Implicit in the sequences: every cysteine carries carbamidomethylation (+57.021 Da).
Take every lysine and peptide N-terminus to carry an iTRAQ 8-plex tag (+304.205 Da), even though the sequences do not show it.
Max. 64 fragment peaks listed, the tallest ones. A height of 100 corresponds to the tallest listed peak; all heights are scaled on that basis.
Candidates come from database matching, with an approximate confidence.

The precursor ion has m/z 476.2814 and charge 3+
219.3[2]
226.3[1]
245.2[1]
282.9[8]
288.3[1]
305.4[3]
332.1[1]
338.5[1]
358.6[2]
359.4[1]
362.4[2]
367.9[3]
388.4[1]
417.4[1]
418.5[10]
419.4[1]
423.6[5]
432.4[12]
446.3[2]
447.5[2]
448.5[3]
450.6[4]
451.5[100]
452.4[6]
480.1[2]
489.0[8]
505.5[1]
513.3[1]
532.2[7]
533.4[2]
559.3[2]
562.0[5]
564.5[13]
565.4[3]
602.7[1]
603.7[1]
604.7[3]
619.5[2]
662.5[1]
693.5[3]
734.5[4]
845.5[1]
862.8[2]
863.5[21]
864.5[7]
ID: LSNDEIK
Match probability: 99%
Could also be: nothing close
Molecular formula: C48[13C]14H107N15[15N]2O20
Theoretical neutral mass: 1425.8289 Da
Mass error: -4.5 ppm
Explained intensity: 76%
Cleavages seen: 5 of 6
Observed mass: 1425.822 Da
Peak assignments:
451.5 y1
863.5 b5
564.5 y2
432.4 b5 2+
418.5 b1
489.0 b6 2+
282.9 y2 2+
864.5 b5 iso1
452.4 y1 iso1
734.5 b4
693.5 y3
565.4 y2 iso1
367.9 b4 2+
619.5 b3
419.4 b1 iso1

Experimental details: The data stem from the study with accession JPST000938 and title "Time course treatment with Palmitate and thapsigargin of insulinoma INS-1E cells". The sample analysed here came from Rattus rattus. Digestion was done with trypsin. Fragmentation by CID; spectra measured on LTQ Orbitrap Velos. Fragments were measured at unit resolution, so match them within 0.5 m/z.